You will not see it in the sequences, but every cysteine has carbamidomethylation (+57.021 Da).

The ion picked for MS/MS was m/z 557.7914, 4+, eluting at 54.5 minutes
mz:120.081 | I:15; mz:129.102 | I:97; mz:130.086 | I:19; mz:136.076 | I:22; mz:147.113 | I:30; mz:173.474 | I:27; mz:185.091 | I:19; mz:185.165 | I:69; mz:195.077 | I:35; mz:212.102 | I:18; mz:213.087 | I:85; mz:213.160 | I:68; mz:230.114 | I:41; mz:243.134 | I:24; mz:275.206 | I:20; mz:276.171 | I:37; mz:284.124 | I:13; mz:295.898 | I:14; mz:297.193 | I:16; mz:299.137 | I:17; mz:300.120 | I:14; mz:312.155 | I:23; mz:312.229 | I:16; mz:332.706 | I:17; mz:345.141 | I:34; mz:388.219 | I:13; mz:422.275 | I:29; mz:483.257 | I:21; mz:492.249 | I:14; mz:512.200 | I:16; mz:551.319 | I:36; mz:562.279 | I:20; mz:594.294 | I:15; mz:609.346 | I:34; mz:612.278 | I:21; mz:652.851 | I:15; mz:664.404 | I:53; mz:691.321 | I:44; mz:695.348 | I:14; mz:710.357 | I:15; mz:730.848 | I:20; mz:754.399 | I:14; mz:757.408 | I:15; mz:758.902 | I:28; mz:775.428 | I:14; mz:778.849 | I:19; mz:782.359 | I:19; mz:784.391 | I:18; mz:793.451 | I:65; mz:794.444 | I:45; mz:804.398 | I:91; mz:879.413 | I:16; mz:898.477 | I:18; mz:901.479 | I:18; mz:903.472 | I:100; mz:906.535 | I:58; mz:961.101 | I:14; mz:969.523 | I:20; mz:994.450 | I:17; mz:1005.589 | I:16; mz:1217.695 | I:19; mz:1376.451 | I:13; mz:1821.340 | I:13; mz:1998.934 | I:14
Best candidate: TQDPAKAPN[Deamidated]SPDVLEIEFKK
Estimated confidence: good
Modified residues: deamidation on N9 | Elemental formula: C99H158N24O34 | Monoisotopic mass: 2227.1372 Da | Bonds covered: 13 of 19 | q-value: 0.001 | Source protein: Argininosuccinate synthase (Ass1, P16460) | Residues: 210-229 | Observed mass: 2227.136 Da
Annotated peaks: imm(F) = 120.08, y1-H2O = 129.10, y1-NH3 = 130.09, y1 = 147.11, b2-H2O = 212.10, b2-NH3 = 213.09, b2 = 230.11, y2 = 275.21, internal-DPA = 284.12, internal-PAK = 297.19, internal-PN[Deamidated]S = 300.12, internal-PDV = 312.16, y5 2+ = 332.71, b3 = 345.14, y6-H2O 2+ = 388.22, y3 = 422.28, internal-PN[Deamidated]SPD = 512.20, y4 = 551.32, y10 2+ = 609.35, b12 2+ = 612.28, y11 2+ = 652.85, y5 = 664.40, b7-NH3 = 695.35, y13 2+ = 758.90, y6-H2O = 775.43, y6 = 793.45, y7 = 906.54, b10-NH3 = 994.45, y8 = 1005.59, y10 = 1217.70

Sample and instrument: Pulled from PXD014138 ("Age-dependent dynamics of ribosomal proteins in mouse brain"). The analysed material came from Mus musculus. Sample details: strain: CD-1 IGS. The protease here was trypsin. Recorded on Orbitrap Fusion.